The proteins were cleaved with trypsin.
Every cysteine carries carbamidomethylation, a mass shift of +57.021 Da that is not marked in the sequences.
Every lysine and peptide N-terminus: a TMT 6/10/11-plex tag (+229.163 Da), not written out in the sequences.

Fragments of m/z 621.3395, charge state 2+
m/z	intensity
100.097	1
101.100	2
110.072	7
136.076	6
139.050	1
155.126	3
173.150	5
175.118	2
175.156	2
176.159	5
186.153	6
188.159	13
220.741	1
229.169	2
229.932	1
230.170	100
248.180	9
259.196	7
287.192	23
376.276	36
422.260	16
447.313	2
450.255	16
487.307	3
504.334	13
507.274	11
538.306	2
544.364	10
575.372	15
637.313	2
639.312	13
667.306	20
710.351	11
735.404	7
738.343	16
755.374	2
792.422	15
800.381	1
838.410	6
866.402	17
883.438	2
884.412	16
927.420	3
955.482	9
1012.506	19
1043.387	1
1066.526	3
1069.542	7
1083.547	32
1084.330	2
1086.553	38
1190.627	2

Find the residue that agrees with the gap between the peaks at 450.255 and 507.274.
With a residue mass of 57.021, glycine (G) matches the gap of 57.019.

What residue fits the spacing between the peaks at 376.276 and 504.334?
The distance between the peaks is 128.058, which fits the residue mass of glutamine (Q), 128.059.

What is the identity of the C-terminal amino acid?
K, that is, lysine.

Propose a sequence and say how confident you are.
GYGCAQK
Estimated confidence: near certain
Lower-ranked matches: none close

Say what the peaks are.
136.076	immonium Y
230.170	whole tag
259.196	a1
287.192	b1
376.276	y1
422.260	a2
450.255	b2
487.307	y2-17
504.334	y2
507.274	b3
575.372	y3
639.312	a4
667.306	b4
710.351	a5
735.404	y4
738.343	b5
792.422	y5
838.410	a6
866.402	b6
955.482	y6